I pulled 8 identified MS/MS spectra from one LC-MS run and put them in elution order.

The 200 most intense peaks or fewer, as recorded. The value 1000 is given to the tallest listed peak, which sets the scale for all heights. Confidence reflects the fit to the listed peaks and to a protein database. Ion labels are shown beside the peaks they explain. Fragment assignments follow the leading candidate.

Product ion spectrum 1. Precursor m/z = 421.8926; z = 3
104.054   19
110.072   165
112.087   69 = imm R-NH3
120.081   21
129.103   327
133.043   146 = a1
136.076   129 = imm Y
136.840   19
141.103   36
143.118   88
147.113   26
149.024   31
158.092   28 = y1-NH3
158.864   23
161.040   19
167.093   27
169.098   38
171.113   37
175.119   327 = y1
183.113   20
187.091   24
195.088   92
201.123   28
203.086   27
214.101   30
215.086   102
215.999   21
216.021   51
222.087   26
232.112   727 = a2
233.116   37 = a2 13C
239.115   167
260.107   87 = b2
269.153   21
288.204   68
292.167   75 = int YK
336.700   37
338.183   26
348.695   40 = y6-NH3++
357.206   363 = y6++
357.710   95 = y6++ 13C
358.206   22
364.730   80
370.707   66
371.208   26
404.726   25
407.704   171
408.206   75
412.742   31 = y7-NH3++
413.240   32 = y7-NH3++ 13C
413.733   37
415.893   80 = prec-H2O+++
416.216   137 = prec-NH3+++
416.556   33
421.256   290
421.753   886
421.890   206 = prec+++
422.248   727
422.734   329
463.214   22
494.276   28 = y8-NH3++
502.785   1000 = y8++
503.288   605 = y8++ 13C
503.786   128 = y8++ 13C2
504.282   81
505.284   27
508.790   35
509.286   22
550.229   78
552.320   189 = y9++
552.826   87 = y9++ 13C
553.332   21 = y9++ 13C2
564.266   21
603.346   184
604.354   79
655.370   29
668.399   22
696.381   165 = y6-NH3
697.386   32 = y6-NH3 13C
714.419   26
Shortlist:
- C(cam)VYKPVRGER (very likely, 90%)
PTMs: carbamidomethylation on C1; Calculated monoisotopic mass: 1262.6554 Da; Source protein: Phosphatidylinositol 3-and 4-kinase (FRAAL2856, Q0RLV4)

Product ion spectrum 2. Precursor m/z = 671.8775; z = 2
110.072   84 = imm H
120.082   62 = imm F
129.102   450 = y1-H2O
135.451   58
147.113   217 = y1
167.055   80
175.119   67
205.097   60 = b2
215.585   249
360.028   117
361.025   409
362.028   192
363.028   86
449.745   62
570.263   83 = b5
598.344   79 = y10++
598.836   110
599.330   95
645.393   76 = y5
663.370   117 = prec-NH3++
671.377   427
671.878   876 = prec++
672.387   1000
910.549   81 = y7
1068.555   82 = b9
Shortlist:
- FGVEHKEQLKK (near certain, 99%)
PTMs: none; Calculated monoisotopic mass: 1341.7405 Da; Source protein: Transcription-repair-coupling factor (mfd, Q0RCG4)

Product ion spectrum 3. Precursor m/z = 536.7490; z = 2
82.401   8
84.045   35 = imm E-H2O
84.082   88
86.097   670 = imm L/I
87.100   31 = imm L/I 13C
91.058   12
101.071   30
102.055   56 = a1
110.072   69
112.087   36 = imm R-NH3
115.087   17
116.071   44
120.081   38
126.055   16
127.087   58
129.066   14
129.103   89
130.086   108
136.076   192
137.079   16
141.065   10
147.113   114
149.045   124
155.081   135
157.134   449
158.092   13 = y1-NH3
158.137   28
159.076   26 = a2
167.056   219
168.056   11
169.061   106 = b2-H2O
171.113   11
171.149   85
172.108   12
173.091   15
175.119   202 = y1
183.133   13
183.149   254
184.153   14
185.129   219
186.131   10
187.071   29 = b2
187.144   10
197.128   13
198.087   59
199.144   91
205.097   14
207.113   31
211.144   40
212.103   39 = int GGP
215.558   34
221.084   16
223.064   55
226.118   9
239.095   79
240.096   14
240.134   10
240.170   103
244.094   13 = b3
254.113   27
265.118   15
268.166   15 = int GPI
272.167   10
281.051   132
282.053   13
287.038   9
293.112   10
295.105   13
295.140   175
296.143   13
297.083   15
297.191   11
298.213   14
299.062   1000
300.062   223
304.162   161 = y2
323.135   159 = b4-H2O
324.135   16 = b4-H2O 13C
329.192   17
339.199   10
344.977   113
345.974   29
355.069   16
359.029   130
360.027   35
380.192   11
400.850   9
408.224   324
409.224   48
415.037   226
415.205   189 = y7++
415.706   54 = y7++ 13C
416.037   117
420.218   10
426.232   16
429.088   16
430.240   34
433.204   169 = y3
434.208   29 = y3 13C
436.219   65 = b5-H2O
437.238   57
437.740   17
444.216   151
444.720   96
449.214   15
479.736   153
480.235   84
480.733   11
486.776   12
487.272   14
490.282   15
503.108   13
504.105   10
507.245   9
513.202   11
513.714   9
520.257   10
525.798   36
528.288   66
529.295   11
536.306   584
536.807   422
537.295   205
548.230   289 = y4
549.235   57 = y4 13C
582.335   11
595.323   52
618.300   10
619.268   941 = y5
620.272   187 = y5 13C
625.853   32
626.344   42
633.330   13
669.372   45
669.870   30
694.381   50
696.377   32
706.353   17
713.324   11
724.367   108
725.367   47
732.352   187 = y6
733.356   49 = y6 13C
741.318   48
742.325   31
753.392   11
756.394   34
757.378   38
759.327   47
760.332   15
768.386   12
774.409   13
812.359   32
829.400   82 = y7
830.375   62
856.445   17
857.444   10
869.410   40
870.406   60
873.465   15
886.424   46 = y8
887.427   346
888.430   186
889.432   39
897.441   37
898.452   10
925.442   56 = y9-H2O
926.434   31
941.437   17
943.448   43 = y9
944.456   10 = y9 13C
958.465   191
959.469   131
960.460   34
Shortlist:
- EGGPIADEER (near certain, 99%)
PTMs: none; Calculated monoisotopic mass: 1071.4833 Da; Source protein: Alanine--tRNA ligase (alaS, Q0RF65)
Looks chimeric with: LAYERYEK, charge 2, m/z 536.28; its peaks: y1 147.113, b2 185.129, y4 595.323, y5 724.367, y6 887.427, y7 958.465

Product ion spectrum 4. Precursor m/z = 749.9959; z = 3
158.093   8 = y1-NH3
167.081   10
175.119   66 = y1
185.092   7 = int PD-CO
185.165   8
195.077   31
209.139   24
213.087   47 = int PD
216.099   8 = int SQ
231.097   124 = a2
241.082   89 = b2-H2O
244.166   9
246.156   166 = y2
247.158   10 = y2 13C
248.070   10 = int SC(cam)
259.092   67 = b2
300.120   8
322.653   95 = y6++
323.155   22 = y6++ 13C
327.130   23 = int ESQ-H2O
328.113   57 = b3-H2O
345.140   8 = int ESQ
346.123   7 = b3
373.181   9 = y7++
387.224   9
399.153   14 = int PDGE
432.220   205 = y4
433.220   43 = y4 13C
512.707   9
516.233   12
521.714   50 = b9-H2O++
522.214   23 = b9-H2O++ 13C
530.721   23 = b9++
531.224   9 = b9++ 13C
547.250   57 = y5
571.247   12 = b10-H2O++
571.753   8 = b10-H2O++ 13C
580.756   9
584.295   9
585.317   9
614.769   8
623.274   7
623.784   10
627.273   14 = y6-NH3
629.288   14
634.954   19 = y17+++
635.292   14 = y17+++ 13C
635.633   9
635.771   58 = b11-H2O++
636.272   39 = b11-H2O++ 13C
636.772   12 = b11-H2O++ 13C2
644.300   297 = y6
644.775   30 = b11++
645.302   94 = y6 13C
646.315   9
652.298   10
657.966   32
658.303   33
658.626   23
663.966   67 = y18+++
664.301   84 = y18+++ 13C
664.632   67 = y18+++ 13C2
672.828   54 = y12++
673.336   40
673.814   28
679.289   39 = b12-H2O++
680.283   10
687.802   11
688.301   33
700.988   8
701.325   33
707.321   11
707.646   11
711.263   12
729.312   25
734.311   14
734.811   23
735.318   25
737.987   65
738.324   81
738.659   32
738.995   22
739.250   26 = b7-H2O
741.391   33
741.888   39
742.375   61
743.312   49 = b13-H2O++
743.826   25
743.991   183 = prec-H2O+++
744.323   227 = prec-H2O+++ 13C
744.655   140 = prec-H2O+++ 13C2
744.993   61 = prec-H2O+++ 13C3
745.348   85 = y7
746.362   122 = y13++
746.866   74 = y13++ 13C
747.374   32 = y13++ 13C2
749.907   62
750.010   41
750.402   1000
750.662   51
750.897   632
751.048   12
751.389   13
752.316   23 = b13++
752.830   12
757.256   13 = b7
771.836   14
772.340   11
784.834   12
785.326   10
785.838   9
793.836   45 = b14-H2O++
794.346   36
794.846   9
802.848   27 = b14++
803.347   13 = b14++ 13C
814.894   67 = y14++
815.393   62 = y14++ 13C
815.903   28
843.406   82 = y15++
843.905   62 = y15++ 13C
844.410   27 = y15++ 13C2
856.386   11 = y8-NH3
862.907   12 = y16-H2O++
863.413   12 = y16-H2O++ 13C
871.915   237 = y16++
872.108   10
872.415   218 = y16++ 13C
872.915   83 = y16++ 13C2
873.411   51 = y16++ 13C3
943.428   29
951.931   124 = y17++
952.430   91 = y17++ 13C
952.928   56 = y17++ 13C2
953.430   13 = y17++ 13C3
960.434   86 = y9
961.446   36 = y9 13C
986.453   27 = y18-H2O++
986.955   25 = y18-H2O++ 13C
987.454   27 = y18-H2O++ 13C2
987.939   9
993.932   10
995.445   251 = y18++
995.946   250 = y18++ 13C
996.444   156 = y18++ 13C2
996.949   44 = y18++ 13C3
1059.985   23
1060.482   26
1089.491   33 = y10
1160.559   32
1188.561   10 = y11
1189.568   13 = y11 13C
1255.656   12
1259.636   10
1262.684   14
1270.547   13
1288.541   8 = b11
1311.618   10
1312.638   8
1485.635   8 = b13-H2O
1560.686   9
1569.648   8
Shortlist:
- EESC(cam)GGHFRVESQTPDGEAR (near certain, 99%)
PTMs: carbamidomethylation on C4; Calculated monoisotopic mass: 2246.9611 Da; Source protein: succinate dehydrogenase (sdhA, Q0RE27)

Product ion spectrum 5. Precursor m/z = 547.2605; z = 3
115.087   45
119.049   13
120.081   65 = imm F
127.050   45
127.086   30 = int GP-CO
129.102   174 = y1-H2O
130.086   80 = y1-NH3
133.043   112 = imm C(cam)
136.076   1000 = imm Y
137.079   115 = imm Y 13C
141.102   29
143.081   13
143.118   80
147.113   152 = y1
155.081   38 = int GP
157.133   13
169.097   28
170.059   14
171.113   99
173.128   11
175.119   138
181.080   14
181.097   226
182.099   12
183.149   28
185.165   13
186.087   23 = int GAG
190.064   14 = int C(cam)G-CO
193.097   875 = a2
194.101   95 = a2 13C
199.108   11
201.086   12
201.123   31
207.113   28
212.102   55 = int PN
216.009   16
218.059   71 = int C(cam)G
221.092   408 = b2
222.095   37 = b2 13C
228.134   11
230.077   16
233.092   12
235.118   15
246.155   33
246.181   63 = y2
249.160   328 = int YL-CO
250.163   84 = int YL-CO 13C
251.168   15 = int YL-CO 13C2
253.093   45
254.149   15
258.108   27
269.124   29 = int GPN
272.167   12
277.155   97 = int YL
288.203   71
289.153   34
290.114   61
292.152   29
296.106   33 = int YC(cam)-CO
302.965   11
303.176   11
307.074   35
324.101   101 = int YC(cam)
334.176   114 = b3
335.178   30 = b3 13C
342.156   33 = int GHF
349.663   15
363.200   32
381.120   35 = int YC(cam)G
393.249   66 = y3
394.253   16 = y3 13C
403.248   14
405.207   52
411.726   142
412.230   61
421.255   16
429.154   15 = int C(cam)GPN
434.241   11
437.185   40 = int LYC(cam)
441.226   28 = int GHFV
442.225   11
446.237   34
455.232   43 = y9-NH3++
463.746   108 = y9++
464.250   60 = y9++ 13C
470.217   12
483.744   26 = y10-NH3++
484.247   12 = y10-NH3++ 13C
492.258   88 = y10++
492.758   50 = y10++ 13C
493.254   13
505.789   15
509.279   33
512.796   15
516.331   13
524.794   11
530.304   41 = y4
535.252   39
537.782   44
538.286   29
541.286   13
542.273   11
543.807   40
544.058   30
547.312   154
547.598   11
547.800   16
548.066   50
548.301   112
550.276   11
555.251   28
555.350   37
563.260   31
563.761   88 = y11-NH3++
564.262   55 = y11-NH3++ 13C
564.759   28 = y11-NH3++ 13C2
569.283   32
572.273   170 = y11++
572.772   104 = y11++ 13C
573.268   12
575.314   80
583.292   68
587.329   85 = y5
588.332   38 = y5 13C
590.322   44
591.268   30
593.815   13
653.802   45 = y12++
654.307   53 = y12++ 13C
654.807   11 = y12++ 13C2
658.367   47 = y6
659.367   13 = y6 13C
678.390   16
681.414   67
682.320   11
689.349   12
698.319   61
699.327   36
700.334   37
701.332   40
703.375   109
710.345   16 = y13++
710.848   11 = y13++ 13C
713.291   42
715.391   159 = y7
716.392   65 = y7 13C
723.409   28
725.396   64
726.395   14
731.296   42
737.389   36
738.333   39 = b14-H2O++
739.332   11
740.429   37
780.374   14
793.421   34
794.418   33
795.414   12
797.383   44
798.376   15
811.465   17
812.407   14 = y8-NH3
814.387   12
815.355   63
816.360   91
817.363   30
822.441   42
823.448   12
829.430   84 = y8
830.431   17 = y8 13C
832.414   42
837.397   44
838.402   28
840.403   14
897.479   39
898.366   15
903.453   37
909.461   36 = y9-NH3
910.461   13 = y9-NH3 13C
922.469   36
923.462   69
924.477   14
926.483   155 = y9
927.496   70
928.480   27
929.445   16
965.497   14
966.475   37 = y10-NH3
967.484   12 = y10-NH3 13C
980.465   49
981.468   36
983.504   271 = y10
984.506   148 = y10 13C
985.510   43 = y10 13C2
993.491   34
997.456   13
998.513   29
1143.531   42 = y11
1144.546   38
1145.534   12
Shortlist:
- GYLYC(cam)GPNGAGHFVK (near certain, 99%)
PTMs: carbamidomethylation on C5; Calculated monoisotopic mass: 1638.7613 Da; Source protein: 6-phosphogluconate dehydrogenase (gnd, Q0RQF3)
Looks chimeric with: IGGEFGVTTGR, charge 2, m/z 547.29; its peaks: b2 171.113, y1 175.119, b3 228.134, y6 590.322, y7 737.389, y9 923.462

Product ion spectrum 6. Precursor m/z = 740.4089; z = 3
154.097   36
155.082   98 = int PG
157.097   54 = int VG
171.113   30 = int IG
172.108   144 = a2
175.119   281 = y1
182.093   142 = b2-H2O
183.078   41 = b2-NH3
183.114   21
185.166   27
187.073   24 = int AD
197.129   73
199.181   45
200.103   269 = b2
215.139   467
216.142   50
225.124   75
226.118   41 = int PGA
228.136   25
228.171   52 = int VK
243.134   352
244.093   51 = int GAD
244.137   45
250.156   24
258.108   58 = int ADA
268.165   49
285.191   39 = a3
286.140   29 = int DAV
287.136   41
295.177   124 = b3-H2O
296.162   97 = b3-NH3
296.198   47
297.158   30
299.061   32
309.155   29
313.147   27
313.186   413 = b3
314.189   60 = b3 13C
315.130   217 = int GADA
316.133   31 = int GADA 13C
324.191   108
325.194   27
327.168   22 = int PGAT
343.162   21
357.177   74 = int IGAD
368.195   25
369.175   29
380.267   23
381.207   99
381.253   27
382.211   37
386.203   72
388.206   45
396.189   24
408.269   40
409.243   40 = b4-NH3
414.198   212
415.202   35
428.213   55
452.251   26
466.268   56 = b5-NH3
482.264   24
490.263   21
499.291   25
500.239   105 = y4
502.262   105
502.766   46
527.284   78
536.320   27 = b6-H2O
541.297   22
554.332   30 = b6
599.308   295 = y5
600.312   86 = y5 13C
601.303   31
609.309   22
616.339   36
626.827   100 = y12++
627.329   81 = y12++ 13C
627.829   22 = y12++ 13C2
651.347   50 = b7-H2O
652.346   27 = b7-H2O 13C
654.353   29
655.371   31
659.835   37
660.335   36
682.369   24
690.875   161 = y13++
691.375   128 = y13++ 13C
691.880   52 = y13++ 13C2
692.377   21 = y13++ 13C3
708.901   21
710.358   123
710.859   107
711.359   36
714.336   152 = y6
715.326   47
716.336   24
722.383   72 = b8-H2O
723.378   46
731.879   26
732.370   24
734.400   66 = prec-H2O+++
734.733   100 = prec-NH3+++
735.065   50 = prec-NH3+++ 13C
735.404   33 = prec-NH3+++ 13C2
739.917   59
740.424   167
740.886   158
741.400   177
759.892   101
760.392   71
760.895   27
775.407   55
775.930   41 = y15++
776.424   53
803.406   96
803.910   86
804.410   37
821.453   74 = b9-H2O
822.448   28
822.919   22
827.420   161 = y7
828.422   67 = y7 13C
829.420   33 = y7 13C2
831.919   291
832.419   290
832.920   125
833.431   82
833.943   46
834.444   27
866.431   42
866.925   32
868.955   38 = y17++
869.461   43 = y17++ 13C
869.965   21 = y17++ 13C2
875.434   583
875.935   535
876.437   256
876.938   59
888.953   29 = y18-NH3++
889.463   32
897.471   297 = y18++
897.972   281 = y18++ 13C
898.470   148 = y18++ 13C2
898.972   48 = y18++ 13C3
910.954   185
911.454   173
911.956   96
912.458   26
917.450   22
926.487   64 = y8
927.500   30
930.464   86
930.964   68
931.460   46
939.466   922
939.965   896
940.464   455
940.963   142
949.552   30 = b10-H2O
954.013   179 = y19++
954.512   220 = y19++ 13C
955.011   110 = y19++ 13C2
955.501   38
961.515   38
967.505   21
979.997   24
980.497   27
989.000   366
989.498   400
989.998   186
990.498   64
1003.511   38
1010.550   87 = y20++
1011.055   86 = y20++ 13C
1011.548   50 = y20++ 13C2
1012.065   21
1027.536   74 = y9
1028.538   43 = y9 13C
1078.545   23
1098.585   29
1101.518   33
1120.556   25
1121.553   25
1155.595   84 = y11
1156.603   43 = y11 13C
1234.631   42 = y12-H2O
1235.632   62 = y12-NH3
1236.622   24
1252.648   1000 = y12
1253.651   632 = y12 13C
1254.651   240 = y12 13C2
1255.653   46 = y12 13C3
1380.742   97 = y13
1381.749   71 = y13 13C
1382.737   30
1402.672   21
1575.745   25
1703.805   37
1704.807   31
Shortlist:
- QAIIGADAVKPGATVIDVGMHR (very likely, 90%)
PTMs: none; Calculated monoisotopic mass: 2218.1892 Da; Source protein: Bifunctional protein FolD 2 (folD2, Q0RI14)

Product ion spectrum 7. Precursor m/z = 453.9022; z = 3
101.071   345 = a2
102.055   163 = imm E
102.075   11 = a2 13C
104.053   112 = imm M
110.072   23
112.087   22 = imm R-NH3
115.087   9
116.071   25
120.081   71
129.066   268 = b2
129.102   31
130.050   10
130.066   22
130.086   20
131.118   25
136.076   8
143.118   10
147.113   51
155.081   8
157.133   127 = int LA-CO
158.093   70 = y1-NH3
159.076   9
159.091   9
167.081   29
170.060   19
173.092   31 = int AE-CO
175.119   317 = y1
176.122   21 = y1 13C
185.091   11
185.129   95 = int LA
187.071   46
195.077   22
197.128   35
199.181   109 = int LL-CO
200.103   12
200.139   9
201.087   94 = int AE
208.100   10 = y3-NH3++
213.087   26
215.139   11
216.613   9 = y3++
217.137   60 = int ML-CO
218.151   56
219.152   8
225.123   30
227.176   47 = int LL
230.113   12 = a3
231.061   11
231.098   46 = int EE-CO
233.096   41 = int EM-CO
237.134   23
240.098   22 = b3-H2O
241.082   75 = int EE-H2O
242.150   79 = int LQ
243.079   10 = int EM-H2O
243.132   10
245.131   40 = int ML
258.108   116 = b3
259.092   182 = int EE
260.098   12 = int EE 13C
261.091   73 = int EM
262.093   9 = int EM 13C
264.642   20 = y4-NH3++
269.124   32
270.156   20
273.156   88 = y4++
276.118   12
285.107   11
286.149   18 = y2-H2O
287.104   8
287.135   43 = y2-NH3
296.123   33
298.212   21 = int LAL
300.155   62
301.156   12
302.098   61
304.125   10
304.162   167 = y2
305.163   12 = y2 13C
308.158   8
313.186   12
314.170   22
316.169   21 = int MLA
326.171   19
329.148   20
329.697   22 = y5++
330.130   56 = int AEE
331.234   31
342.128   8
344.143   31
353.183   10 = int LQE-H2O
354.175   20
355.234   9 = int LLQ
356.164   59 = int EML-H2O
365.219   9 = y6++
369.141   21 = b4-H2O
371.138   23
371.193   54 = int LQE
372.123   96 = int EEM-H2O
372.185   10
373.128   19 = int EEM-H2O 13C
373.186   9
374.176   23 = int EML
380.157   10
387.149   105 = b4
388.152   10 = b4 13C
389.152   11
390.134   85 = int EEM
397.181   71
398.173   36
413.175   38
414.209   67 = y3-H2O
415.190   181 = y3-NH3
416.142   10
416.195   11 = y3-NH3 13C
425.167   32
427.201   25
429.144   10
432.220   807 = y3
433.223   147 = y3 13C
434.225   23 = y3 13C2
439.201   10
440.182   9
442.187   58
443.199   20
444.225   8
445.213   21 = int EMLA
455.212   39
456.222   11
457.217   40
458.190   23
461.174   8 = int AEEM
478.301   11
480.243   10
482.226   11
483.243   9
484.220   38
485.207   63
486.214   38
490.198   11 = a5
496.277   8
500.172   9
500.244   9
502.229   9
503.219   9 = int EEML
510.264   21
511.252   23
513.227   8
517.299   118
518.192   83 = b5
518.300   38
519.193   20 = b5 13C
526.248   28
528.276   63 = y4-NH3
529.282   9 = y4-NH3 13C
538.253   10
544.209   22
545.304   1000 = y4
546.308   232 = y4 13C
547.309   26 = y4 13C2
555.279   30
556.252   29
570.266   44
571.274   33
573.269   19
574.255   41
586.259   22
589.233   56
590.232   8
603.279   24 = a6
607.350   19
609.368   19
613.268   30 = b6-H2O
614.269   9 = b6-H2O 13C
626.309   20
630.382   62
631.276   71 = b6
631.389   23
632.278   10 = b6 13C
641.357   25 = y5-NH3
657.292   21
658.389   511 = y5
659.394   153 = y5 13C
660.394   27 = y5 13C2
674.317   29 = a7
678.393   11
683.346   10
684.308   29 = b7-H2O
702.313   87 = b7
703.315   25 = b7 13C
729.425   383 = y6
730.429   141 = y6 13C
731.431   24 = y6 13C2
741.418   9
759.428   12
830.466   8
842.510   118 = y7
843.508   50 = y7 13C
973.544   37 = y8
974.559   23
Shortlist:
- GAEEMLALLQER (near certain, 99%)
PTMs: none; Calculated monoisotopic mass: 1358.6864 Da; Source protein: Probable allantoicase (alc, Q0RQQ6)
Looks chimeric with: IDDALAELGELAK, charge 3, m/z 453.24; its peaks: y1 147.113, y2 218.151, y3 331.234, b3 344.143, y5 517.299, y6 630.382, y7 759.428, y8 830.466

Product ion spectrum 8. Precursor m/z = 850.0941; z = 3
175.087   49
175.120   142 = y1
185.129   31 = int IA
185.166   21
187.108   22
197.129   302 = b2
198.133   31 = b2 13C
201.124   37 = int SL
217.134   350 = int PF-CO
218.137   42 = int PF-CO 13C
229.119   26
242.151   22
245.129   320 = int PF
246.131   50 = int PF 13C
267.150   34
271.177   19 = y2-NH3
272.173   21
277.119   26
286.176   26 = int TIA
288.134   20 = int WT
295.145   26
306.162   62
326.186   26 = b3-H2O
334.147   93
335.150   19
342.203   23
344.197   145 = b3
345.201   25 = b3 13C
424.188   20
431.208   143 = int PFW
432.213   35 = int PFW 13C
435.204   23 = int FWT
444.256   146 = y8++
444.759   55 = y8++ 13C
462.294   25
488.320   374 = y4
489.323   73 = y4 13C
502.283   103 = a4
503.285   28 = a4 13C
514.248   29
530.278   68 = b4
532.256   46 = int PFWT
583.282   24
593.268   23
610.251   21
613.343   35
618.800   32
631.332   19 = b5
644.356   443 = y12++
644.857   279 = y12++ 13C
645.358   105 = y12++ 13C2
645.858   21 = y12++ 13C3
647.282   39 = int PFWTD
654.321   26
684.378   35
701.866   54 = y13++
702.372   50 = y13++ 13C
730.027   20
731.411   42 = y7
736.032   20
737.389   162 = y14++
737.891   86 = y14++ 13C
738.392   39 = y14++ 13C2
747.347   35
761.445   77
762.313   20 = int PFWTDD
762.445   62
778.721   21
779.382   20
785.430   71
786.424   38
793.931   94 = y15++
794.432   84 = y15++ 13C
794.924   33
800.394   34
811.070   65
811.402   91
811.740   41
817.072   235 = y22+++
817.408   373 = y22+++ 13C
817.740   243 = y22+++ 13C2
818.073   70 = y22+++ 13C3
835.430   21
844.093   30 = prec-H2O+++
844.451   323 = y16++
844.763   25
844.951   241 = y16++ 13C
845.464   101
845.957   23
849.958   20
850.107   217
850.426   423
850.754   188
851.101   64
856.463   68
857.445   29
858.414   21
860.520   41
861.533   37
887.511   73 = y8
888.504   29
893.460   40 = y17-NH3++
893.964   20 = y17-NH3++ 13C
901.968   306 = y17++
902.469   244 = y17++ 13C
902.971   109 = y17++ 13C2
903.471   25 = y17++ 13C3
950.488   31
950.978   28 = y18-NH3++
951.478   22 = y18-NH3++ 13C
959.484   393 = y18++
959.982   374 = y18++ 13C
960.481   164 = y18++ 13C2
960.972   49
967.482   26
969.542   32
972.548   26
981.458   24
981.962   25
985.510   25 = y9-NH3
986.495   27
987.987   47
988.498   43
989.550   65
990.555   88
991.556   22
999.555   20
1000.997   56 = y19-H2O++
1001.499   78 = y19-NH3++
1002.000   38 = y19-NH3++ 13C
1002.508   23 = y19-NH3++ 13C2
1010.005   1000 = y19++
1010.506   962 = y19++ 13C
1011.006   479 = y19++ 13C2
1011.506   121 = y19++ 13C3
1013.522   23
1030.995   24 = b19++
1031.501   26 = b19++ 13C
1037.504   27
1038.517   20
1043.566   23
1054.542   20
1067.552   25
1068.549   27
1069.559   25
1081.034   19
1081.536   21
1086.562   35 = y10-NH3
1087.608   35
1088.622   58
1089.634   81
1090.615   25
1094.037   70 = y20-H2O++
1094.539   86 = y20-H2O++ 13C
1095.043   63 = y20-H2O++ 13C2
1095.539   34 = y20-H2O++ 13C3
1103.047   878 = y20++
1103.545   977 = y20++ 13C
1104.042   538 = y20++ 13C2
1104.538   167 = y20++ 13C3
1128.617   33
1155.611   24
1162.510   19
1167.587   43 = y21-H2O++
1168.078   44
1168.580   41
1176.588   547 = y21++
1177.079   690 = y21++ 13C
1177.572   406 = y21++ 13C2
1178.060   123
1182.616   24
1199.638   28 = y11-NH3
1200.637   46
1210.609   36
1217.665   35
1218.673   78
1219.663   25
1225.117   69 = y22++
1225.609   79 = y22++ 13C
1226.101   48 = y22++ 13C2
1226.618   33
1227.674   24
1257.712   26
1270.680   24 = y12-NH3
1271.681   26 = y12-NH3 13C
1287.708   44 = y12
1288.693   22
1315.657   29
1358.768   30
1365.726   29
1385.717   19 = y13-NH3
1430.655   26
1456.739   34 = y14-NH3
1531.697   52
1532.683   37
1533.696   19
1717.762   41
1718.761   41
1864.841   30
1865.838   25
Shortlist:
- VPFWTDDTIADALTDRGADSLLR (near certain, 99%)
PTMs: none; Calculated monoisotopic mass: 2547.2605 Da; Source protein: DUF1704 domain-containing protein (FRAAL5442, Q0REN3)

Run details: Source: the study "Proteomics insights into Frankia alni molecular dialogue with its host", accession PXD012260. The sample was prepared from Frankia alni ACN14a. Proteomic profiling of the nitrogen-fixing actinobacterium Frankia alni ACN14a to define proteins involved in its molecular dialogue with its actinorhizal plant host. Recorded for this sample: strain: ACN14a. Digested with trypsin. Data were collected on Q Exactive.